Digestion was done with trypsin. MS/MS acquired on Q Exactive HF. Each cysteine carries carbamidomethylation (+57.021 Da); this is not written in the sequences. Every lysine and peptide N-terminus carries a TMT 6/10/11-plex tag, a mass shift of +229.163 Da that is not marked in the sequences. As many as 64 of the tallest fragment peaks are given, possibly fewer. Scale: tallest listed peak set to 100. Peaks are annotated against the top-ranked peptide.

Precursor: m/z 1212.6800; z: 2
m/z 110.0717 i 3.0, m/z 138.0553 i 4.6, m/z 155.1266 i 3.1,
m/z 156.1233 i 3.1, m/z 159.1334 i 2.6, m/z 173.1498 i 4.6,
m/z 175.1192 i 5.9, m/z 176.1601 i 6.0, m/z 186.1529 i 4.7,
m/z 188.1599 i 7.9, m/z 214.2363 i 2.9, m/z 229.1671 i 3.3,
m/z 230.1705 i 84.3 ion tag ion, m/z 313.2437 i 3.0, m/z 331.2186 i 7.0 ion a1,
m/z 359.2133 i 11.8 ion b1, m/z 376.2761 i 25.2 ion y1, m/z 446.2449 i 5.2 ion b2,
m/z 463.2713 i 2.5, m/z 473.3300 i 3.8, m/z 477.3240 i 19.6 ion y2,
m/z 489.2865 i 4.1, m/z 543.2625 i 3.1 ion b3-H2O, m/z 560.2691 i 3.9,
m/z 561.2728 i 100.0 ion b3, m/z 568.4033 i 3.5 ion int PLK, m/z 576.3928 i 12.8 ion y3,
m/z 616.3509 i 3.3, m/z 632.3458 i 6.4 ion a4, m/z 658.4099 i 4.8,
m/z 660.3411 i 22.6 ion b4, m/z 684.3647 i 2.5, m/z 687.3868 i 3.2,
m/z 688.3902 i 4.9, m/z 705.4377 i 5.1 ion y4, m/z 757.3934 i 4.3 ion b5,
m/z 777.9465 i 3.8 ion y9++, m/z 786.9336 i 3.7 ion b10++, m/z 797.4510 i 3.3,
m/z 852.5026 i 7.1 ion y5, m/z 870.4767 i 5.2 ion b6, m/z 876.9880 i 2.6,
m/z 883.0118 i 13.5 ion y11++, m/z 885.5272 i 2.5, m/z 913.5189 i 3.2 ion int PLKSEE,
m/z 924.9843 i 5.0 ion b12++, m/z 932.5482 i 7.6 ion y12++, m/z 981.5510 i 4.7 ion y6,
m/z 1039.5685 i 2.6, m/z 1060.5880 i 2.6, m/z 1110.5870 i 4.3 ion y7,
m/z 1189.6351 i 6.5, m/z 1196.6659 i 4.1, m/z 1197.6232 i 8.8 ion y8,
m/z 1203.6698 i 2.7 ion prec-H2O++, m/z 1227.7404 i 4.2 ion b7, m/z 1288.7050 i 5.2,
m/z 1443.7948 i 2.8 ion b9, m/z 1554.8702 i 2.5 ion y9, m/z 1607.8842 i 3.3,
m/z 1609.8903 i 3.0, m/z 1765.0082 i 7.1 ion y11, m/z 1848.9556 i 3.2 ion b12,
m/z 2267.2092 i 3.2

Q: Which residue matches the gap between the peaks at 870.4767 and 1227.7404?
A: With a residue mass of 357.2579, lysine (K) with a TMT 6/10/11-plex tag matches the gap of 357.2637.

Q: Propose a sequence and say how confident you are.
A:
* ESDVPLKSEEFEVTK (confident)

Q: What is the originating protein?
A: Myeloid-derived growth factor (Mydgf, Q9CPT4), residues 124 to 138.

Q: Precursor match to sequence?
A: The calculated m/z equals 1212.6775; accordingly, the error equals +2.1 ppm.

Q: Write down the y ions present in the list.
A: y1, y2, y3, y4, y5, y6, y7, y8, y9, y11 and y12.